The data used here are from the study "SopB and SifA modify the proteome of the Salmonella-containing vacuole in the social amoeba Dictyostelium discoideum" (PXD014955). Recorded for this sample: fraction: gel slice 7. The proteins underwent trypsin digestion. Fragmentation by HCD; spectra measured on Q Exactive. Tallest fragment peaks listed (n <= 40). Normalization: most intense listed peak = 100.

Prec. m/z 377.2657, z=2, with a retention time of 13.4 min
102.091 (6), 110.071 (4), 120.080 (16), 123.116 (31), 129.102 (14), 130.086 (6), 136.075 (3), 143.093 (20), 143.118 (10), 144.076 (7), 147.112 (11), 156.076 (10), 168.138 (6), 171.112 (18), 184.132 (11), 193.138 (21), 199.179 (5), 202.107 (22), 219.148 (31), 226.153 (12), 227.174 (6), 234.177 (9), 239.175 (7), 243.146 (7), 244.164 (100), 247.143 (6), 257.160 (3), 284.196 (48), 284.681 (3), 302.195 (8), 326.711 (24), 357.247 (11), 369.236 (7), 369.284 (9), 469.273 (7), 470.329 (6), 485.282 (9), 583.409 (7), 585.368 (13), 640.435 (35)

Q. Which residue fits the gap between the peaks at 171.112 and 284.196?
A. Subtraction gives 113.084, which matches the residue mass of leucine or isoleucine (L/I) (113.084).

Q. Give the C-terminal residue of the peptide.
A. It is lysine (K).

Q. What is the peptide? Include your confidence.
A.
1. LGLLIPK (probable, 90%)

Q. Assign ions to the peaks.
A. y1-H2O (129.102), y1-NH3 (130.086), a2 (143.118), y1 (147.112), b2 (171.112), internal LL-CO (199.179), y2-H2O (226.153), internal LL (227.174), y2 (244.164), b3 (284.196), y3 (357.247), y4 (470.329), y5 (583.409), y6 (640.435)

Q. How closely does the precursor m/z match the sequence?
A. Theoretical m/z 377.2653; mass error +1.1 ppm.

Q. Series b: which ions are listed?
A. b2 and b3.

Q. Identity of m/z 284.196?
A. m/z 284.196 = b3; the first 3 residues (LGL), charge 1+.